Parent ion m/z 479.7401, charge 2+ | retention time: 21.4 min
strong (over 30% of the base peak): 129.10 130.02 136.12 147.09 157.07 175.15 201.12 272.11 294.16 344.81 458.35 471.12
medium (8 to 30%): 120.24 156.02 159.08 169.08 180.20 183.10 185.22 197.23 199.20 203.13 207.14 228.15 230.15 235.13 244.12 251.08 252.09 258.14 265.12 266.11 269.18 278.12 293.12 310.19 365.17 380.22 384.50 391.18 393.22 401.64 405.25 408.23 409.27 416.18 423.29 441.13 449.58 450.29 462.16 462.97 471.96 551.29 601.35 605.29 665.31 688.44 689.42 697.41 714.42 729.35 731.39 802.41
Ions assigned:
147.09 → y1 +K
294.16 → y2 +F
423.29 → y3 +E
551.29 → y4 +Q
688.44 → y5 +H
344.81 → y5++
802.41 → y6 +N
157.07 → b1 +[+43.0058]-L
408.23 → b3 +NH
665.31 → b5 +QE
405.25 → y3-H2O
391.18 → b3-NH3
129.10 → a1
380.22 → a3
471.12 → precursor-H2O++
689.42 → y5 isotope
Ranked matches:
#1 [+43.0058]-LNHQEFK | 0.90
Molecular formula: C42H63N13O13
Theoretical neutral mass: 957.4668 Da
Precursor mass error: -1.2 ppm
From protein: Spectrin alpha chain, non-erythrocytic 1 (Sptan1, P16546)
Protein positions: 2343-2349
Species: Mus musculus
Observed mass: 957.466 Da
Order not shown by the fragments: none

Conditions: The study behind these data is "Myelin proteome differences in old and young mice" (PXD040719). This one is from Mus musculus. Sample conditions: strain: C57BL/6J; material: sciatic nerve myelin fraction (pooled nerves); extract: myelin isolated by sucrose gradient ultracentrifugation. Protein digestion was performed with trypsin. Instrument: Orbitrap Fusion Lumos (fragmentation by HCD). Fragment tolerance: 0.5 m/z.